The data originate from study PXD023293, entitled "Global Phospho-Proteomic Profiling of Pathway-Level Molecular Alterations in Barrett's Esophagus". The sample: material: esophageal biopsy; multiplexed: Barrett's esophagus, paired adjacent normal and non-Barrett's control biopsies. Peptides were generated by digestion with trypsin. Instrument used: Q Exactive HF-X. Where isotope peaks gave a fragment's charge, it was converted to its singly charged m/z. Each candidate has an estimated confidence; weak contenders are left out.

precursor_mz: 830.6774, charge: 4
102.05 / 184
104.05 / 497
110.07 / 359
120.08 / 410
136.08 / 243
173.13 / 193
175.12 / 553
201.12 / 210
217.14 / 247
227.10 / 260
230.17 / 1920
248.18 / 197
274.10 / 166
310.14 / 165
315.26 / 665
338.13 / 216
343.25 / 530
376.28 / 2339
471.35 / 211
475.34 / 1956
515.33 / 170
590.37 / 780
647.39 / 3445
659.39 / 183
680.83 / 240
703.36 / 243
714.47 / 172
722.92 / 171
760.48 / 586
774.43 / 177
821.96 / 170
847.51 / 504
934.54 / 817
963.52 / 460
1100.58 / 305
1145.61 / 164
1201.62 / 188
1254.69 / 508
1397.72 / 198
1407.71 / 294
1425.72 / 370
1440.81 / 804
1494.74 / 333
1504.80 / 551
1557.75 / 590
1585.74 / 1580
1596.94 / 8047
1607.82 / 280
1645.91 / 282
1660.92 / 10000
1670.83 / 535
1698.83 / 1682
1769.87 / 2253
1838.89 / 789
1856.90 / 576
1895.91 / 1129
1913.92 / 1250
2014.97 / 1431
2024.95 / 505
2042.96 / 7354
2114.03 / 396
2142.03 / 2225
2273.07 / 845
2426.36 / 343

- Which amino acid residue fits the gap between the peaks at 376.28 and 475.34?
  Difference 99.06, in line with valine (V) (residue mass 99.07).

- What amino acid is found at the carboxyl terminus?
  The residue is lysine (K).

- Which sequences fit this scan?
  [TMT6plex]-C[Carbamidomethyl]ELAFLHTSHC[Carbamidomethyl]LASGEVMISSLGDVK[TMT6plex] - firm

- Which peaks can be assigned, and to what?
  [(102.05, "E immonium"), (104.05, "M immonium"), (110.07, "H immonium"), (120.08, "F immonium"), (173.13, "internal-IS-28"), (201.12, "internal-IS"), (230.17, "whole tag"), (274.10, "internal-SGE"), (376.28, "y1"), (475.34, "y2"), (590.37, "y3"), (647.39, "y4"), (703.36, "b4"), (760.48, "y5"), (847.51, "y6"), (934.54, "y7"), (963.52, "b6"), (1100.58, "b7"), (1201.62, "b8"), (1397.72, "a10"), (1407.71, "b10-18"), (1425.72, "b10"), (1557.75, "a11"), (1585.74, "b11"), (1670.83, "a12"), (1698.83, "b12"), (1769.87, "b13"), (1838.89, "b14-18"), (1856.90, "b14"), (1895.91, "b15-18"), (1913.92, "b15"), (2014.97, "a16"), (2024.95, "b16-18"), (2042.96, "b16"), (2114.03, "a17"), (2142.03, "b17"), (2273.07, "b18")]